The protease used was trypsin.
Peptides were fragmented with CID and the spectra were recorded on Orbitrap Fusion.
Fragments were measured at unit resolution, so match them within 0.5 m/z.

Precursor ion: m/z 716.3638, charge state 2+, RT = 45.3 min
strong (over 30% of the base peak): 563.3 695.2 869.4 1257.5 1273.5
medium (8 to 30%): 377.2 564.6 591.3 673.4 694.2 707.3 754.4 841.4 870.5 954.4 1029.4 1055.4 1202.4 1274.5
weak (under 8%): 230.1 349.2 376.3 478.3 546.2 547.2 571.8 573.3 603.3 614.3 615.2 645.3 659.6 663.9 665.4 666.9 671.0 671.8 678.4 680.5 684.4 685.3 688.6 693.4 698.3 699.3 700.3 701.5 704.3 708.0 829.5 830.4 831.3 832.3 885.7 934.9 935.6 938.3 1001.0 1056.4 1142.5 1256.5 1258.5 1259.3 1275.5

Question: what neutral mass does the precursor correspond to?
1430.713 Da. Working: subtract the proton mass 1.00728 from the m/z, then multiply by 2.

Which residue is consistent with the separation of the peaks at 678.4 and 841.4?
Spacing 163.0 -> tyrosine (Y), residue mass 163.1.

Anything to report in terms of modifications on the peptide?
Yes, report a TMT 6/10/11-plex tag on the N-terminus and carbamidomethylation on C6.

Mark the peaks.
y5 (678.4) | y6 +Y (841.4) | y7 +L (954.4) | y8 +T (1055.4) | b1 +[TMT6plex]-F (377.2) | b2 +T (478.3) | b3 +L (591.3) | b4 +Y (754.4) | b5 +D (869.4) | b6 +C[Carbamidomethyl] (1029.4) | b7 +L (1142.5) | b8 +D (1257.5) | y4-17 (546.2) | b3-18 (573.3) | a1 (349.2) | y4 or a3 (563.3) | precursor-18(2+) (707.3) | b5 isotope (870.5) | y8 isotope (1056.4) | b8 isotope (1258.5)

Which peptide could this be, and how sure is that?
* [TMT6plex]-FTLYDC[Carbamidomethyl]LDR (confidence 99%)

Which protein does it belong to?
Threonine--tRNA ligase (thrS, Q8XE27), residues 468 to 476.

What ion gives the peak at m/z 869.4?
The ion b5 accounts for m/z 869.4: the first 5 residues (FTLYD), charge 1+.

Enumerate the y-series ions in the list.
y5, y6, y7 and y8.

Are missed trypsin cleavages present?
No.